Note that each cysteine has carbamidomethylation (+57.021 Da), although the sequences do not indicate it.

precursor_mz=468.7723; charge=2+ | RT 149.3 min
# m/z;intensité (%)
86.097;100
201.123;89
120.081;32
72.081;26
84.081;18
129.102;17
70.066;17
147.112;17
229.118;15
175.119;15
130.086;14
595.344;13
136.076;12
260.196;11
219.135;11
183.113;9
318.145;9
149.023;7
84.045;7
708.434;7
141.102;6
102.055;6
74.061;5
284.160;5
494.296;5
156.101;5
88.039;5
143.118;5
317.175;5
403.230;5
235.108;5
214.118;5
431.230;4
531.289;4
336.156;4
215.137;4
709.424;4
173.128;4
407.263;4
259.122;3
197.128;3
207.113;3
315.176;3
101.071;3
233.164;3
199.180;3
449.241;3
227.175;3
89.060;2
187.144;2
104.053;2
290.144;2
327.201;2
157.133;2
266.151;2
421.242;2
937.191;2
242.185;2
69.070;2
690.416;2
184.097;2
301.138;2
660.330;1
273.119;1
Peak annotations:
| m/z | ion |
|---|---|
| 147.11 | y1 |
| 260.20 | y2 |
| 407.26 | y3 |
| 494.30 | y4 |
| 595.34 | y5 |
| 708.43 | y6 |
| 229.12 | b2 |
| 129.10 | y1-H2O |
| 130.09 | y1-NH3 |
| 242.19 | y2-H2O |
| 690.42 | y6-H2O |
| 88.04 | a1 |
| 201.12 | a2 |
| 187.14 | int(LT-CO) |
| 197.13 | int(LT-H2O) |
| 199.18 | int(LL-CO) |
| 207.11 | int(SF-CO) |
| 215.14 | int(LT) |
| 227.18 | int(LL) |
| 235.11 | int(SF) |
| 318.15 | int(TSF-H2O) |
| 336.16 | int(TSF) |
| 449.24 | int(LTSF) |
| 74.06 | imm(T) |
| 84.08 | imm(K-NH3) |
| 86.10 | imm(L/I) |
| 120.08 | imm(F) |
Best match: DLLTSFLK
Estimated probability: 90%
Precursor neutral mass: 935.530 Da
Apparently also in the isolation window: VNIIMVAEGAIDR [z=3] - y1 175.12, b2 214.12, y2 290.14, b3 327.20, y3 403.23, y5 531.29, y6 660.33

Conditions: Organism of origin: Schistosoma mansoni. The sample: material: male posterior third (back end); time: adult, 45 days after mouse infection; sex: male. Digestion: trypsin.